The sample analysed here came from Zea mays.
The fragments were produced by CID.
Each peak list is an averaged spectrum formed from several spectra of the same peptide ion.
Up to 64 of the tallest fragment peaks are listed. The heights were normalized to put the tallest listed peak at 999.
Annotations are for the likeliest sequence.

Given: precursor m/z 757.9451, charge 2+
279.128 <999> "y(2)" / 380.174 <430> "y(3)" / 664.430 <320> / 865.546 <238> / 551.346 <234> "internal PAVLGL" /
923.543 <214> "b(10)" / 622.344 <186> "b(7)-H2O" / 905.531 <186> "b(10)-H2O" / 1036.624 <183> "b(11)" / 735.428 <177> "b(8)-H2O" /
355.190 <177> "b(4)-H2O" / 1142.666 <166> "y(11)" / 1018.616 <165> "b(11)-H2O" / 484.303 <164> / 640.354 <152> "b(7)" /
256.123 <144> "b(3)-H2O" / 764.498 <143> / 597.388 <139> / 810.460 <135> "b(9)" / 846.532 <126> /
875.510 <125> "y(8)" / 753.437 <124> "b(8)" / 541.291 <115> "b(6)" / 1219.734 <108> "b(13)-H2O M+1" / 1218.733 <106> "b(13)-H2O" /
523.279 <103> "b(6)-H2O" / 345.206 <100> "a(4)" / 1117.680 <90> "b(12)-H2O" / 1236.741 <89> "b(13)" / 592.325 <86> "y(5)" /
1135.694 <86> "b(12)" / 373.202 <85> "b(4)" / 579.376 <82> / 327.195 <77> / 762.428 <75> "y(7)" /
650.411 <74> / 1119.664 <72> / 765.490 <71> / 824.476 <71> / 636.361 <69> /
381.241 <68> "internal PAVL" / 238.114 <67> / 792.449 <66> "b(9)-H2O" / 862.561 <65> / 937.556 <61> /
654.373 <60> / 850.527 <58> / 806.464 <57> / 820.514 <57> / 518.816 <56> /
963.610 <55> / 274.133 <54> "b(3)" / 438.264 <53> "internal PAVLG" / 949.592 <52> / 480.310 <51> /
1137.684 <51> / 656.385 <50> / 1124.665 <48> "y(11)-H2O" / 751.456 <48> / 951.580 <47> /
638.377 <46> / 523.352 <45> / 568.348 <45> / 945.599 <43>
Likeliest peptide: VSSVPAVLGLLVTPY
Probability correct: 99%
Mods: none | Calculated monoisotopic mass: 1513.8756 Da | Order not fixed by the main ion series: V1-S3, P5-A6, P14-Y15